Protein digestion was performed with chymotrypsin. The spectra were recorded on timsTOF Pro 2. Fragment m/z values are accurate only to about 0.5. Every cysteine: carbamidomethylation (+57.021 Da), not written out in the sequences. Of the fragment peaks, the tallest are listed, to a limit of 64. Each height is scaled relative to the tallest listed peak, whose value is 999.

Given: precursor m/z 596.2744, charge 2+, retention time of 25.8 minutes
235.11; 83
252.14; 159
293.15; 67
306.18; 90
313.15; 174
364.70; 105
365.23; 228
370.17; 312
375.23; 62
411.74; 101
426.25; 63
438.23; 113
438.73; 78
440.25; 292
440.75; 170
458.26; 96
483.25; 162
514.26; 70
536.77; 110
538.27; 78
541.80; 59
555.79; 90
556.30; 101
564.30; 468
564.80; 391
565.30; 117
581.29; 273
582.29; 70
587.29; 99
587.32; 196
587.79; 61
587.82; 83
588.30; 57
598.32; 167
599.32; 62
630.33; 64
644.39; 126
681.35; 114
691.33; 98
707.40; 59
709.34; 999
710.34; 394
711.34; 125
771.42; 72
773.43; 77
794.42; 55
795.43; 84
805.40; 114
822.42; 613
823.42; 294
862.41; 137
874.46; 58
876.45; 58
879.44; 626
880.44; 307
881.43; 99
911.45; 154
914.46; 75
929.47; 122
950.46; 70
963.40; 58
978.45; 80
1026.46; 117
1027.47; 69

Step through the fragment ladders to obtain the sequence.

Precursor at m/z 596.2744 and 2+, hence neutral mass 1190.534 Da.

y ions, from the C-terminus, starting at water plus a proton (19.018):
y2 313.15: +294.13 = a gap that may be F + F, or F + M(+15.99), or M + Y, or M(+15.99) + M(+15.99) (this step gives no order)
y3 370.17: +57.02 = G
y4 483.25: +113.08 = L/I
Difference between MH+ and the last y ion: 708.29 = a stretch that the mass alone does not identify

b ladder as read from the N-terminus, with a proton (1.007) as the base:
b2 252.14: +251.13 = a gap that may be H + N (this step gives no order)
b3 365.23: +113.09 = L/I
b5 581.29: +216.06 = a gap that may be D + T, or E + S (this step gives no order)
b6 709.34: +128.05 = K/Q
b7 822.42: +113.08 = L/I
b8 879.44: +57.02 = G
b9 1026.46: +147.02 = perhaps F, or M(+15.99)
Last b ion to MH+ minus water: 147.07 = F

What the steps support is {251.13}L{216.06}(K/Q)LG{147.02}F; they leave the rest open. Each L may be isoleucine.

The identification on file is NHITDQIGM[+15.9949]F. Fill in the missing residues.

251.13: NH, 251.102 by calculation
216.06: TD, 216.075 by calculation
147.02: M[+15.9949], 147.035 by calculation
The peptide's calculated mass is 1190.539 Da.

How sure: 99%
Peak assignments: {"b2-NH3": 235.11, "b2": 252.14, "y2": 313.15, "b3": 365.23, "y3": 370.17, "b7^2": 411.74, "a4": 438.23, "b8^2": 440.25, "y4": 483.25, "b5-NH3": 564.30, "b5": 581.29, "b5 13C": 582.29, "precursor-H2O^2": 587.32, "a6": 681.35, "b6-H2O": 691.33, "b6": 709.34, "b6 13C": 710.34, "a7": 794.42, "b7-NH3": 805.40, "b7": 822.42, "b7 13C": 823.42, "b8-NH3": 862.41, "b8": 879.44, "b8 13C": 880.44, "b9": 1026.46, "b9 13C": 1027.47}